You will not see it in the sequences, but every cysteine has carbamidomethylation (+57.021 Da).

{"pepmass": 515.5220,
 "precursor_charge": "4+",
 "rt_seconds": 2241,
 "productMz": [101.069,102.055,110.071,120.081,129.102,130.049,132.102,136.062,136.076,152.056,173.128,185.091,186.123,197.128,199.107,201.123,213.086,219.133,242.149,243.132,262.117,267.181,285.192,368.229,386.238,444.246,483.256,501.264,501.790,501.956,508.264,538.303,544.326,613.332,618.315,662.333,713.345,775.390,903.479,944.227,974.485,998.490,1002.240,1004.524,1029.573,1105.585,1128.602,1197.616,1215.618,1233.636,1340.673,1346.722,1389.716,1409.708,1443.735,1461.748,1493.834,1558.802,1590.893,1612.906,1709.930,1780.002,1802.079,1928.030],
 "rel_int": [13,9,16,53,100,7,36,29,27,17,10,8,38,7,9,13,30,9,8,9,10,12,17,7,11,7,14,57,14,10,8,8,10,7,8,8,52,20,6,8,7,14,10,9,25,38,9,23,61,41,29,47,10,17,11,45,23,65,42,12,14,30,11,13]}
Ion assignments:
132.102: y1+ +L
219.133: y2+ +S
775.390: y7+
903.479: y8+ +K
1004.524: y9+ +T
1105.585: y10+ +T
1233.636: y11+ +Q
1346.722: y12+ +I
1461.748: y13+ +D
1558.802: y14+ +P
186.123: b2+ +GK
285.192: b3+ +V
386.238: b4+ +T
501.264: b5+ +D
713.345: b7+ +PD
201.123: y2-H2O+
1215.618: y11-H2O+
1443.735: y13-H2O+
267.181: b3-H2O+
368.229: b4-H2O+
483.256: b5-H2O+
185.091: int. DP-CO
213.086: int. DP
242.149: int. IQ
444.246: int. KVTD
Putative IDs:
#1 GKVTDPDIQTTKGRDLDSL, probability 99%
Mods: none; Monoisotopic mass: 2058.0593 Da; Mass error: -0.2 ppm; Explained intensity: 49%; Bond coverage: 13 of 18; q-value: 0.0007; Source protein: Serpin I2 (Serpini2, Q9JK88); Residues: 387-405; Protein's organism: Mus musculus; Measured neutral mass: 2058.059 Da

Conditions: This one is from Mus musculus. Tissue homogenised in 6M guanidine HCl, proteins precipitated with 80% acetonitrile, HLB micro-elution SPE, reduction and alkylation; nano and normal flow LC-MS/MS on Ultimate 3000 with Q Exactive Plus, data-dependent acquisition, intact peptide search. Sample details: extract: 80% acetonitrile supernatant, HLB solid phase extraction, reduced and alkylated peptides. Which protease was used? None; the peptides were measured undigested.